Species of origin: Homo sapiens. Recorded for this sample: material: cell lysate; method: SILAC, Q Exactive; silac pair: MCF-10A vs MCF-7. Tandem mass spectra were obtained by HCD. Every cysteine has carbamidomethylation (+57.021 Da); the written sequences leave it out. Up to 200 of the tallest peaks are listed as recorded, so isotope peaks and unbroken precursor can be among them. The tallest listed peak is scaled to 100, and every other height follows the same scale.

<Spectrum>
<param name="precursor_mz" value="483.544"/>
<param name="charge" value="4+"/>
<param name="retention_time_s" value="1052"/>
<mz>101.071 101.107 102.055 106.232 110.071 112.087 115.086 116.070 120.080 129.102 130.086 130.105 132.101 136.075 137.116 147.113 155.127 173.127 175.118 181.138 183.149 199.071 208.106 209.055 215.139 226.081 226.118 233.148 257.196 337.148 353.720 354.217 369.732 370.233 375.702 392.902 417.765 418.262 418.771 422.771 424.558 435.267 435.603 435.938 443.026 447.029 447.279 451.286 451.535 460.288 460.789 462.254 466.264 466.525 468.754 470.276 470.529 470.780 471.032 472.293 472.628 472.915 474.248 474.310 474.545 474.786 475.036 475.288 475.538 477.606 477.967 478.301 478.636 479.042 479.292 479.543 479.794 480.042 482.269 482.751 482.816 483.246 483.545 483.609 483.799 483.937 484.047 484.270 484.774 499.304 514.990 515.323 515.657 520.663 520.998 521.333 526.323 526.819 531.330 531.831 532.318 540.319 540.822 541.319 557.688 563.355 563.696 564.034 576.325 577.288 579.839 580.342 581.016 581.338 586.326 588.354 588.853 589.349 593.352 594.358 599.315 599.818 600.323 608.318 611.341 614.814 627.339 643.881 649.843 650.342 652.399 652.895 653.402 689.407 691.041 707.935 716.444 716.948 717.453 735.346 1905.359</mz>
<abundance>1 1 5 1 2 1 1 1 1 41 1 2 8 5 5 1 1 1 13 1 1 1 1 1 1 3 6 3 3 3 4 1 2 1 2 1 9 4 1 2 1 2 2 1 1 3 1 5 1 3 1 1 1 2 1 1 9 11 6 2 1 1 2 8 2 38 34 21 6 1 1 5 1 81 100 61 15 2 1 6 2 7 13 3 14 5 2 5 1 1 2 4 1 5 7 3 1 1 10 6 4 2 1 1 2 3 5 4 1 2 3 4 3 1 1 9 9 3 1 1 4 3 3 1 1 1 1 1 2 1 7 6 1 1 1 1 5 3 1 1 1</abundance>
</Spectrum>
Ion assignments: 175.12 y1 +R, 593.35 y4 +YVR, 353.72 y5++ +L, 417.77 y6++ +K, 474.31 y7++ +I, 531.33 y8++ +N, 588.35 y9++ +N, 652.40 y10++ +K, 435.27 y10+++, 716.44 y11++ +K, 477.97 y11+++, 520.66 y12+++ +K, 563.36 y13+++ +K, 422.77 y13++++, 451.29 y14++++ +N, 576.33 y4-NH3, 689.41 y5-NH3, 579.84 y9-NH3++, 643.88 y10-NH3++, 707.94 y11-NH3++, 226.08 b2-H2O, 611.34 b5-NH3, 369.73 b6-H2O++, 540.32 b9-H2O++, 102.06 a1, 479.04 prec-H2O++++, 479.29 prec-NH3++++, 483.55 prec++++, 257.20 int(KK), 101.11 imm K, 112.09 imm R-NH3, 136.08 imm Y, 370.23 b6-H2O++ isotope, 435.60 y10+++ isotope, 435.94 y10+++ 2nd isotope, 451.54 y14++++ isotope, 479.54 prec-NH3++++ isotope, 479.79 prec-NH3++++ 2nd isotope, 480.04 prec-NH3++++ 3rd isotope, 483.80 prec++++ isotope, 484.05 prec++++ 2nd isotope, 521.00 y12+++ isotope, 521.33 y12+++ 2nd isotope, 531.83 y8++ isotope, 540.82 b9-H2O++ isotope, 541.32 b9-H2O++ 2nd isotope, 580.34 y9-NH3++ isotope, 588.85 y9++ isotope, 652.90 y10++ isotope, 653.40 y10++ 2nd isotope, 716.95 y11++ isotope, 717.45 y11++ 2nd isotope
Possible identities:
* ENKKKKNNIKLYVRR [99%]
Formula: C85H151N29O22 | Theoretical neutral mass: 1930.1588 Da | Share of listed intensity explained: 58% | Bond coverage: 12 of 14 | Order not shown by the fragments: Y12-R14